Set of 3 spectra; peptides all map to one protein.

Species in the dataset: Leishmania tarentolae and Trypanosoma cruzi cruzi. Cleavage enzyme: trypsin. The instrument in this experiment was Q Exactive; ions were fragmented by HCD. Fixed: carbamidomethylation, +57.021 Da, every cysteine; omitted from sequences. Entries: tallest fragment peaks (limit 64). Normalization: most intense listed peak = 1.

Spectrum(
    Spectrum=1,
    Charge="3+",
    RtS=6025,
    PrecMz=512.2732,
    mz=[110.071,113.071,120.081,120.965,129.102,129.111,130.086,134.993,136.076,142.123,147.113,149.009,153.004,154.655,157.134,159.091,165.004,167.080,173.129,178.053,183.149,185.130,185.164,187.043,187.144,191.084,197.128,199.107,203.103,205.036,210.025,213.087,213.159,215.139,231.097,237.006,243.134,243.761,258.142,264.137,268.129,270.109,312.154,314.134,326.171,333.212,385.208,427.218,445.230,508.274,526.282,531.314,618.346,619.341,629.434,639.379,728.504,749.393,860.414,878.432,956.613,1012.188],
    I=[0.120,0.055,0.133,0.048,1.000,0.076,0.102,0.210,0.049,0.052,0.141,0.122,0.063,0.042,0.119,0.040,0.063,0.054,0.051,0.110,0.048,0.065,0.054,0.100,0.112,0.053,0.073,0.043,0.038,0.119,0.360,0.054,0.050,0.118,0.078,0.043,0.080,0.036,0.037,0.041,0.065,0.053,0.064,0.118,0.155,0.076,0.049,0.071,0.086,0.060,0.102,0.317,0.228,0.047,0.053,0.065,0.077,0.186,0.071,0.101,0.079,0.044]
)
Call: LTETVLEMSPTSVK
Assignment confidence: secure
Fragment annotation:
- y1-H2O, 129.10
- y5, 531.31
- y6, 618.35
- y7, 749.39
- b3-H2O, 326.17
- y1, 147.11
- b2, 215.14
- a2, 187.14
- y1-NH3, 130.09
- b5-H2O, 526.28
- y8, 878.43
- b4, 445.23
- y3, 333.21
- b2-H2O, 197.13
- y8-H2O, 860.41
- b4-H2O, 427.22
- b6-H2O, 639.38
- internal PTSV, 385.21

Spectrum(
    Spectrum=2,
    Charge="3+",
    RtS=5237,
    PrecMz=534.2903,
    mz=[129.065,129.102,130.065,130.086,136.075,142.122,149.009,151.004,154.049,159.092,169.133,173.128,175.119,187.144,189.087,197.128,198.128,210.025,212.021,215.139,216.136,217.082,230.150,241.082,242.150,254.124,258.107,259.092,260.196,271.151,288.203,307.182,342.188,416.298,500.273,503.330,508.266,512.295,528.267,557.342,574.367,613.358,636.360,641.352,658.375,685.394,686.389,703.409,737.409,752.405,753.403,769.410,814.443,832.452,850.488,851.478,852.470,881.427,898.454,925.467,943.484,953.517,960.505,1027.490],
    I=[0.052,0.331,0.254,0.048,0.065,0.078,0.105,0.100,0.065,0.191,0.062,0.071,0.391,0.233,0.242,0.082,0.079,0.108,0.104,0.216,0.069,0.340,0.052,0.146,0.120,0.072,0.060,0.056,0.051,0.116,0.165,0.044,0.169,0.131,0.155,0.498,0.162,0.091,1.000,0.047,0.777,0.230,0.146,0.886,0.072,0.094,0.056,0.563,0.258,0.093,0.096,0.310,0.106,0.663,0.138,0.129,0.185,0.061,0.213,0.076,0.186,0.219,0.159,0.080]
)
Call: NRAWLQEEASKLR
Assignment confidence: secure
Fragment annotation:
- b4, 528.27
- b5, 641.35
- y5, 574.37
- y7, 832.45
- y6, 703.41
- y4, 503.33
- y1, 175.12
- b6, 769.41
- a5, 613.36
- b7, 898.45
- Imm-W, 159.09
- y8-NH3, 943.48
- b3, 342.19
- y2, 288.20
- y8, 960.51
- a4, 500.27
- internal EE-H2O, 241.08
- y3, 416.30
- internal LQ, 242.15
- b2, 271.15
- y7-H2O, 814.44
- y6-H2O, 685.39
- b8, 1027.49
- b2-NH3, 254.12
- internal SK, 216.14
- b7-NH3, 881.43
- internal QE, 258.11
- y6-NH3, 686.39
- internal EE, 259.09
- y5-NH3, 557.34

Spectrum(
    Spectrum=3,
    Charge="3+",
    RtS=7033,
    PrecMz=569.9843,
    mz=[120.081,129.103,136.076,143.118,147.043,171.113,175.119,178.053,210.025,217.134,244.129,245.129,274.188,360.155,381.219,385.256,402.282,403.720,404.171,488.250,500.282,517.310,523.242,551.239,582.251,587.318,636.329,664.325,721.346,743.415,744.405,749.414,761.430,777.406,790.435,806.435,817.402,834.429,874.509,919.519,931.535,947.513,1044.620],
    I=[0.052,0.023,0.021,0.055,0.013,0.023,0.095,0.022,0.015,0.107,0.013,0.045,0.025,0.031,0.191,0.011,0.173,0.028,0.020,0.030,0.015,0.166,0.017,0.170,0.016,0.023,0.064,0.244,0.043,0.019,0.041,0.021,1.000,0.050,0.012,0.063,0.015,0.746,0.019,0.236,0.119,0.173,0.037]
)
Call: RCSFILGIPFDKVR
Assignment confidence: secure
Fragment annotation:
- y6, 761.43
- b7, 834.43
- b5, 664.33
- a8, 919.52
- y6(2+), 381.22
- b8, 947.51
- y3, 402.28
- b4, 551.24
- y4, 517.31
- y8, 931.54
- internal PF-CO, 217.13
- y1, 175.12
- a5, 636.33
- a7, 806.44
- internal LG-CO, 143.12
- Imm-F, 120.08
- b6, 777.41
- internal PF, 245.13
- y6-NH3, 744.41
- y9, 1044.62
- internal PFD, 360.16
- internal PFDK, 488.25
- y2, 274.19
- b10-H2O(2+), 587.32
- internal LG, 171.11
- a6, 749.41
- b3, 404.17
- y7, 874.51
- y6-H2O, 743.42
- a4, 523.24
- y4-NH3, 500.28
- b7-NH3, 817.40
- internal DK, 244.13
- y3-NH3, 385.26

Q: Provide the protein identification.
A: Uncharacterized protein (LtaPh_3032500, A0A640KPI4, Leishmania tarentolae).

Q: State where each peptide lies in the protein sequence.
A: NRAWLQEEASKLR (246-258), RCSFILGIPFDKVR (453-466), LTETVLEMSPTSVK (485-498).

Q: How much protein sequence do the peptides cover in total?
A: Of the 533 residues in the protein, the peptides cover 41, or 8%.